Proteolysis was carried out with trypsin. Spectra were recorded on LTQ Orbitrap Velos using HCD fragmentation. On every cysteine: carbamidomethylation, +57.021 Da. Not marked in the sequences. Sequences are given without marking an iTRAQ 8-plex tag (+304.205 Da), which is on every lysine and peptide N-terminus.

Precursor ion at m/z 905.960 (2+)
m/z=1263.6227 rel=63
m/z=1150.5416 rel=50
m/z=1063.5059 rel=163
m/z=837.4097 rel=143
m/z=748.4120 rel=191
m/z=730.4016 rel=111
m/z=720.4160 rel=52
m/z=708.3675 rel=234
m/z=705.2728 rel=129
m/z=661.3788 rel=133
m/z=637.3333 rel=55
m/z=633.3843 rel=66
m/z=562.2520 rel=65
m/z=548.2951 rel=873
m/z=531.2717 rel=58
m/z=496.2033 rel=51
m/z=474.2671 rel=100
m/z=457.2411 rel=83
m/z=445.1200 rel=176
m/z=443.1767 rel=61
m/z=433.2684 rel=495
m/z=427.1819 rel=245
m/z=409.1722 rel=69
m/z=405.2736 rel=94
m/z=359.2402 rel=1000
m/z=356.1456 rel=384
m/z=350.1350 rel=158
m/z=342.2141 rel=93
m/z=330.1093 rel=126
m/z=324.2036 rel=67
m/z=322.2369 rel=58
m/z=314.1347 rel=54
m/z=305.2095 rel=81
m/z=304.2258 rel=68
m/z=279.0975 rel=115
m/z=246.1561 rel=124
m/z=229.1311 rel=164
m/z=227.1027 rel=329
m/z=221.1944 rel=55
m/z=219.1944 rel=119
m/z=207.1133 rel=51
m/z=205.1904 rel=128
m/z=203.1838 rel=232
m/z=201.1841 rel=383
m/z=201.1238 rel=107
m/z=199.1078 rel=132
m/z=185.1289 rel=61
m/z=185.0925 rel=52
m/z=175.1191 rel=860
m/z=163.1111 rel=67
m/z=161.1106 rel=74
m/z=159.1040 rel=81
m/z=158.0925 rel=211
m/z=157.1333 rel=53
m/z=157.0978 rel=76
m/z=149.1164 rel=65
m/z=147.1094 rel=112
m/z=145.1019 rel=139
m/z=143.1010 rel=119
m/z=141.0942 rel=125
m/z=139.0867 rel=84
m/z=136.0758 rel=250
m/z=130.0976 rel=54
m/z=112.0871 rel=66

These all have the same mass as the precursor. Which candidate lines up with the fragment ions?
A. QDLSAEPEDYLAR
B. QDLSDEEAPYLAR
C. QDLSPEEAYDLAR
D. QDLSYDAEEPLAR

(C)
Per candidate, the matched b and y ions number 11 for A, 10 for B, 14 for C and 10 for D.

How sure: confident
Peak identities: y3 = 359.2402, b2 = 548.2951, y1 = 175.1191, b1 = 433.2684, internal-PEE = 356.1456, internal-PE = 227.1027, immonium Y = 136.0758, internal-PEEA = 427.1819, y6 = 708.3675, y1-NH3 = 158.0925, b4 = 748.4120, y2-NH3 = 229.1311, y9 = 1063.5059, internal-AYD = 350.1350, y7 = 837.4097, b3 = 661.3788, internal-PE-CO = 199.1078, internal-PEEAYD = 705.2728, y2 = 246.1561, internal-YD = 279.0975, b4-H2O = 730.4016, internal-LS = 201.1238, y4 = 474.2671, a1 = 405.2736, y3-NH3 = 342.2141, y4-NH3 = 457.2411, cleaved tag = 305.2095, internal-SP-CO = 157.0978, a3 = 633.3843, immonium R-NH3 = 112.0871, y11 = 1263.6227, internal-LA = 185.1289, internal-SPEE = 443.1767, b2-NH3 = 531.2717, y5 = 637.3333, internal-SPE = 314.1347, internal-LA-CO = 157.1333, a4 = 720.4160, internal-SP = 185.0925, y10 = 1150.5416